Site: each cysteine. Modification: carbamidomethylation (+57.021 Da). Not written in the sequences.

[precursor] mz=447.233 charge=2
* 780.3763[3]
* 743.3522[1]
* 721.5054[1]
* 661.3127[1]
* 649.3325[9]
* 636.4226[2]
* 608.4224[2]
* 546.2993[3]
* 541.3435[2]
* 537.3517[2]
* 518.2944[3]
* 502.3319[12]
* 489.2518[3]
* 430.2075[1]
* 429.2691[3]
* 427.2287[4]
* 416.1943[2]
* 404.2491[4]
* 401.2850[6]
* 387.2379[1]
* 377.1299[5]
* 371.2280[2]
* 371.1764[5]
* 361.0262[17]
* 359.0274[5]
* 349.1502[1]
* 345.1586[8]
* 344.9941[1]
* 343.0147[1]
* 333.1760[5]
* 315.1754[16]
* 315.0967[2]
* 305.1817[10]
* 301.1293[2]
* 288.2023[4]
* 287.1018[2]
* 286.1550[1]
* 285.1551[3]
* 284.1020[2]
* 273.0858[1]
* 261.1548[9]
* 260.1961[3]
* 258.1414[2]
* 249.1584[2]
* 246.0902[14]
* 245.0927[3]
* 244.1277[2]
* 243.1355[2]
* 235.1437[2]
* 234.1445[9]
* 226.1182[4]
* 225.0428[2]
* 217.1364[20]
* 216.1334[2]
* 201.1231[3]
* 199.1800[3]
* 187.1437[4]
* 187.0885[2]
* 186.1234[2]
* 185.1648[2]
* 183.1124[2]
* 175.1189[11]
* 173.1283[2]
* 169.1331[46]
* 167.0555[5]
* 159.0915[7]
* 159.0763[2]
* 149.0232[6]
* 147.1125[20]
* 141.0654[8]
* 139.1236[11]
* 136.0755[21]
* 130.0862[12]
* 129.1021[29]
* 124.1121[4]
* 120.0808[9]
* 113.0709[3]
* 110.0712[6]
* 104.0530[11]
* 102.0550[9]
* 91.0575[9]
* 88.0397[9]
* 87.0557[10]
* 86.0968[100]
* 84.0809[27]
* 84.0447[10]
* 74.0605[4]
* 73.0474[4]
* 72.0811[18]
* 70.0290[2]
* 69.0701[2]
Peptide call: LMMNVASK [99%]
Calculated monoisotopic mass: 892.4510 Da; Explained intensity: 46%; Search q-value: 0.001; Precursor neutral mass: 892.451 Da
Labelled peaks: y1+ at 147.1125 | y2+ at 234.1445 | y3+ at 305.1817 | y4+ at 404.2491 | y5+ at 518.2944 | y6+ at 649.3325 | y7+ at 780.3763 | y1-H2O+ at 129.1021 | y1-NH3+ at 130.0862 | y2-H2O+ at 216.1334 | a2+ at 217.1364 | internal-NVA at 285.1551 | internal-MNV at 345.1586 | internal-MMN at 377.1299 | internal-MNVA at 416.1943 | immonium V at 72.0811 | immonium K-NH3 at 84.0809 | immonium L/I at 86.0968 | immonium N at 87.0557 | immonium M at 104.0530

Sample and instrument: Taxonomy: Schistosoma mansoni. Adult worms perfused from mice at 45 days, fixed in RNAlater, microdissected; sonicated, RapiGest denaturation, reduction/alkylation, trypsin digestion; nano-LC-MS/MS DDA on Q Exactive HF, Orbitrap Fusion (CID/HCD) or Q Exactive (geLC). Sample details: material: male posterior third (back end); time: adult, 45 days after mouse infection; sex: male. The peptides result from digestion with trypsin.